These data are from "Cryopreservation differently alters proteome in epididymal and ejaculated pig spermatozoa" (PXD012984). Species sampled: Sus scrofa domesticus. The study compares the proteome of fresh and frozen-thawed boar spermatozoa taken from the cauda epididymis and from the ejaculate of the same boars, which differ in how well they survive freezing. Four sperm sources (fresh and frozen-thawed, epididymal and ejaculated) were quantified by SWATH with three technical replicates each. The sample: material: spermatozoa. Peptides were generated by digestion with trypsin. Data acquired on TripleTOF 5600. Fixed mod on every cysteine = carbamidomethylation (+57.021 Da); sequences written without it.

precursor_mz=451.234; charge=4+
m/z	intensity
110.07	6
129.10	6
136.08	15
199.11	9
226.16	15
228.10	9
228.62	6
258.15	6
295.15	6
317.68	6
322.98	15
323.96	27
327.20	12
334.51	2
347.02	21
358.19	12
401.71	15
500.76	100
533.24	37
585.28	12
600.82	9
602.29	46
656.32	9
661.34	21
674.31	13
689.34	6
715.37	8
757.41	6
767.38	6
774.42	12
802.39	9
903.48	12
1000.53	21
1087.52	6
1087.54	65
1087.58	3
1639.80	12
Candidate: KPTM[Oxidation]QLSPEIKPCEK
P(correct): 0.99
Also possible: none found
PTMs: oxidation on M4 | Calculated mass: 1800.9114 Da | Backbone bonds with an ion: 8 of 14 | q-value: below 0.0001 | Measured neutral mass: 1800.907 Da
Fragment annotation: {"y4": 533.24, "y5": 661.34, "y6": 774.42, "y8": 1000.53, "y8^2": 500.76, "y9": 1087.54, "y10^2": 600.82, "b2": 226.16, "b3": 327.20, "b5": 602.29, "b6^2": 358.19, "b7^2": 401.71, "y2-18": 258.15, "b4-18^2": 228.62, "b5-17": 585.28}